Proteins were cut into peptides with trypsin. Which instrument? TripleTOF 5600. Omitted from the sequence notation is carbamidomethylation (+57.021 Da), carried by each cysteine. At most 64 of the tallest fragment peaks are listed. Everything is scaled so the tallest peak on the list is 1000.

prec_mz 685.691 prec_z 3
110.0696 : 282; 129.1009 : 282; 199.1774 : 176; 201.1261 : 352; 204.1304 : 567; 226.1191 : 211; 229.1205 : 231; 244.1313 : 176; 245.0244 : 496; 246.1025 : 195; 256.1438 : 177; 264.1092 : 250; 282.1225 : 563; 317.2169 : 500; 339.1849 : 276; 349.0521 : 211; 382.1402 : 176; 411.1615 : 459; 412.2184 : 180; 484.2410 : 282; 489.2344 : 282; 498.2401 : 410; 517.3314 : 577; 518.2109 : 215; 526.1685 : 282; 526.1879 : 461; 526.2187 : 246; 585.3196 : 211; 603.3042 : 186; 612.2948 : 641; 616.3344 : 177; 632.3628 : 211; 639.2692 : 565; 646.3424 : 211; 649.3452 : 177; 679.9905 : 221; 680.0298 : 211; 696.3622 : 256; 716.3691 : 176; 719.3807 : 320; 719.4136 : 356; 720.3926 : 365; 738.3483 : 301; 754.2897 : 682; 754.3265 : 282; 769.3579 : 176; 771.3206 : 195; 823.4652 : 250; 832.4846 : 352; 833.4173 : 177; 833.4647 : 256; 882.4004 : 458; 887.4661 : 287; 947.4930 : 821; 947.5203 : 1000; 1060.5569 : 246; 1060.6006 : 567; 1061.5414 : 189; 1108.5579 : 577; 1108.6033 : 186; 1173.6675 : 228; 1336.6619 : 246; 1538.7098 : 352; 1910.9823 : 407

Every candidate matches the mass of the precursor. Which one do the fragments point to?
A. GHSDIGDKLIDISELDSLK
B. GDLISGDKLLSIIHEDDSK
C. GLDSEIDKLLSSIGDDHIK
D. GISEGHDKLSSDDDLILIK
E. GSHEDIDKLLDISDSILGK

Answer: E, GSHEDIDKLLDISDSILGK. How many b and y ions does each candidate match? 2 for A, 0 for B, 0 for C, 1 for D and 22 for E.

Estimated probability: 99%
Labelled peaks: 110.0696 = immonium H; 129.1009 = y1-18; 204.1304 = y2; 264.1092 = b3-18; 282.1225 = b3; 317.2169 = y3; 411.1615 = b4; 489.2344 = b9-18^2; 498.2401 = b9^2; 517.3314 = y5; 526.1879 = b5; 603.3042 = b11-18^2; 612.2948 = b11^2; 632.3628 = y6; 639.2692 = b6; 719.3807 = y7; 754.2897 = b7; 832.4846 = y8; 882.4004 = b8; 887.4661 = y16^2; 947.4930 = y9; 1060.6006 = y10; 1108.5579 = b10; 1173.6675 = y11; 1336.6619 = b12; 1538.7098 = b14; 1910.9823 = y17